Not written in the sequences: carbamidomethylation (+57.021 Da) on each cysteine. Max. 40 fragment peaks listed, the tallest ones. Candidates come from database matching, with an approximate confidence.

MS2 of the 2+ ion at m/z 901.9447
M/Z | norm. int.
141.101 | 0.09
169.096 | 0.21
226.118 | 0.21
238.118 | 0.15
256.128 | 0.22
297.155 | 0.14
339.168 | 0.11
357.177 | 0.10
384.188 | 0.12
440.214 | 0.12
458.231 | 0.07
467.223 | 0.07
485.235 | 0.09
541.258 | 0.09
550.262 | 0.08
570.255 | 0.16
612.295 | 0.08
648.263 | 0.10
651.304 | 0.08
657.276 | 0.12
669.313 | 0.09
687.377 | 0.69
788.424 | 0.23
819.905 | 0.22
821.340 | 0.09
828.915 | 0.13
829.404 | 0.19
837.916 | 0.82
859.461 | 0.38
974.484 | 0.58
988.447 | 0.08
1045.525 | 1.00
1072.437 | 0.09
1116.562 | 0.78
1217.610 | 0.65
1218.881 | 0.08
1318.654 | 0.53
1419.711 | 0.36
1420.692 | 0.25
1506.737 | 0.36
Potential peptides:
1. GAPASTTTAADATPSGSLAR | 0.99
Mods: none | Elemental formula: C73H123N23O30 | Calculated monoisotopic mass: 1801.8806 Da | Error: -3.2 ppm | Taxon: Homo sapiens | Measured neutral mass: 1801.875 Da | Order not shown by the fragments: G1-A2, P14-R20
Labelled peaks: [(687.377, "y7"), (788.424, "y8"), (859.461, "y9"), (974.484, "y10"), (1045.525, "y11"), (1116.562, "y12"), (1217.610, "y13"), (1318.654, "y14"), (1419.711, "y15"), (1506.737, "y16"), (837.916, "y18++"), (226.118, "b3"), (297.155, "b4"), (384.188, "b5"), (485.235, "b6"), (829.404, "b10"), (828.915, "y18-H2O++"), (467.223, "b6-H2O"), (669.313, "b8-H2O"), (141.101, "int. AP-CO"), (169.096, "int. AP"), (238.118, "int. PAS-H2O"), (256.128, "int. PAS"), (357.177, "int. PAST")]

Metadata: The sample originates from Homo sapiens. MS2 fragmentation method: HCD.